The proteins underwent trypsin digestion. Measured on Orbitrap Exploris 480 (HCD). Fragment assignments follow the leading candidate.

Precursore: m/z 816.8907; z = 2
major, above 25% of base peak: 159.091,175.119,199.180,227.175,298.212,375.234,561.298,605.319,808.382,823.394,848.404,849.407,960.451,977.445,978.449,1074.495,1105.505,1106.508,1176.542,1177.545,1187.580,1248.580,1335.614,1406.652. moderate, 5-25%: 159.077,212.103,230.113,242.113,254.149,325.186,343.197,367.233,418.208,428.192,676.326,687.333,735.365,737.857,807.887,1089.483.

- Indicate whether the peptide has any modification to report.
  No, none.

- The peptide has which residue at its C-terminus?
  R (arginine).

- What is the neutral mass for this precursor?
  Neutral mass: 1631.767 Da; formula: (m/z − 1.00728) × 2.

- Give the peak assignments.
  y9 (1074.495), imm. W (159.091), y8 (960.451), y1 (175.119), y7 (823.394), y3 (375.234), precursor-NH3++ (808.382), y10 (1187.580), y5 (561.298), y6 (676.326), y11++ (687.333), b3-H2O (242.113), b2 (159.077), y12++ (737.857), b4-H2O (428.192), precursor-H2O++ (807.887)

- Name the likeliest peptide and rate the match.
  ASTWLNHFDADSLR
Confidence: 99%
Probable co-eluting peptide: LLASAAQENEPFWR (2+, m/z 816.41): b2 (227.175), b3 (298.212), y4 (605.319), y6 (848.404), y7 (977.445), y8 (1105.505), y9 (1176.542)